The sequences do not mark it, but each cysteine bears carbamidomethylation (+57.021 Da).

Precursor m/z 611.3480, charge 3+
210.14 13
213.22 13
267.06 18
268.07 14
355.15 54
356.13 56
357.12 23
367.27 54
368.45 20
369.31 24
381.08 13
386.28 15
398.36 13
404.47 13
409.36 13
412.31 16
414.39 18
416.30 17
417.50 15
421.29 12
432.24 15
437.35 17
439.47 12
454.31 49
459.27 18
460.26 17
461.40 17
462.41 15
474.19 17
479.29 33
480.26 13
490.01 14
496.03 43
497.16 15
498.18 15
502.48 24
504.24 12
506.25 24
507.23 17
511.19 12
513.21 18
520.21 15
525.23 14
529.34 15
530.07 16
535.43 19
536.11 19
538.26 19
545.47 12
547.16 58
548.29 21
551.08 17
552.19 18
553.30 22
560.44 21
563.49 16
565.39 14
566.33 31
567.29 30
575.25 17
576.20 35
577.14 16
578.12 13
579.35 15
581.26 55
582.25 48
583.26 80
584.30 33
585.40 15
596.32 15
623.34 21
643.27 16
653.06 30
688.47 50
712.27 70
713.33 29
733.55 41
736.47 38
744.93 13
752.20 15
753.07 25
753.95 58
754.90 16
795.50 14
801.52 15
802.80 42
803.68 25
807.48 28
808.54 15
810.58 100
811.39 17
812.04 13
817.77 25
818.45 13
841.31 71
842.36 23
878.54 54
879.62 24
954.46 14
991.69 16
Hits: {"LVLPSLLAALEEESWR(+6)": "very strong"}
PTMs: a heavy SILAC label on R16; Precursor error: +1.9 ppm; Intensity explained: 34%; Source protein: Stalled ribosome sensor GCN1 (GCN1, Q92616); Residues: 1497-1512; Organism: Homo sapiens
Annotation: b2 at 213.22 | y2 at 367.27 | b8^2 at 404.47 | y3 at 454.31 | y8^2 at 513.21 | y4 at 583.26 | y4+i at 584.30 | b6 at 623.34 | y5 at 712.27 | y5+i at 713.33 | b14^2 at 733.55 | b7 at 736.47 | y13^2 at 753.95 | b8 at 807.48 | b8+i at 808.54 | y14^2 at 810.58 | y6 at 841.31 | y6+i at 842.36 | b9 at 878.54 | b9+i at 879.62 | y7 at 954.46 | b10 at 991.69

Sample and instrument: The specimen is from Homo sapiens. Sample details: strain: RPE-1; material: cell lysate; extract: GFP nanotrap immunoprecipitation; silac channels: GFP (light), GFP-SNX3 (medium), GFP-SNX12 (heavy). The peptides result from digestion with trypsin. MS/MS on LTQ Orbitrap Velos, fragmentation by CID. Low-resolution MS/MS; allow 0.5 m/z on fragment masses.